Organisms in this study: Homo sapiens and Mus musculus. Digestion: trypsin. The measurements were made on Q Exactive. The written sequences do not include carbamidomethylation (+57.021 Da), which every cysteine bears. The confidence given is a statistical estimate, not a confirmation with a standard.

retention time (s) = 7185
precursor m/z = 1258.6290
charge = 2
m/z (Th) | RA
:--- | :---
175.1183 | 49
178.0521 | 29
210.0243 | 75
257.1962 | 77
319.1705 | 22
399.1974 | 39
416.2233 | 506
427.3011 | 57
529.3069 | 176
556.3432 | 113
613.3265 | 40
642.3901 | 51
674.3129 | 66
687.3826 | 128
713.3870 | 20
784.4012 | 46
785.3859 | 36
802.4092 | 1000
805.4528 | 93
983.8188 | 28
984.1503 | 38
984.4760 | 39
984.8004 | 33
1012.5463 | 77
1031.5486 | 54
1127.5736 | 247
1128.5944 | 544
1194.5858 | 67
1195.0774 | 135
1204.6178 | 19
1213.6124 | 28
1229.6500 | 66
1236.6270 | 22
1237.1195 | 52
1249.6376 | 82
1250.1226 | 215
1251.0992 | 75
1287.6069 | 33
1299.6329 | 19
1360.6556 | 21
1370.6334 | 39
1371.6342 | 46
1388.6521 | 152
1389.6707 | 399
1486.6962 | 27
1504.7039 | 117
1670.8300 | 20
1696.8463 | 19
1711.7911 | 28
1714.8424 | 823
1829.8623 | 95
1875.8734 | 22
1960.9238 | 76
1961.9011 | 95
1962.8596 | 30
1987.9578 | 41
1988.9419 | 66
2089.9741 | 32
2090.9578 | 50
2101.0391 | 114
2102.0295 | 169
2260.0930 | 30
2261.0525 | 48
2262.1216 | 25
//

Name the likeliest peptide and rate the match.
KKGLEMDPIDCTPPEYILPGSR (99%)

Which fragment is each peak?
175.1183 is y1, 257.1962 is b2, 319.1705 is y3, 399.1974 is y4-NH3, 416.2233 is y4, 427.3011 is b4, 529.3069 is y5, 556.3432 is b5, 642.3901 is y6, 687.3826 is b6, 713.3870 is PPEYIL internal, 784.4012 is b7-H2O, 785.3859 is b7-NH3, 802.4092 is b7, 805.4528 is y7, 1012.5463 is b9, 1031.5486 is y9, 1127.5736 is b10, 1128.5944 is y10, 1194.5858 is y21++, 1195.0774 is y21++ isotope, 1229.6500 is y11, 1250.1226 is precursor-NH3++, 1287.6069 is b11, 1360.6556 is a12, 1370.6334 is b12-H2O, 1371.6342 is b12-NH3, 1388.6521 is b12, 1389.6707 is y12, 1486.6962 is y13-H2O, 1504.7039 is y13, 1711.7911 is b15, 1714.8424 is y15, 1829.8623 is y16, 1960.9238 is y17, 1987.9578 is b17, 2101.0391 is b18, 2102.0295 is b18 isotope

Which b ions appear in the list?
b2, b4, b5, b6, b7, b9, b10, b11, b12, b15, b17 and b18.

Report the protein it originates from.
Clustered mitochondria protein homolog (CLUH, O75153, Homo sapiens), residues 174 to 195 (shared; other genes: 1).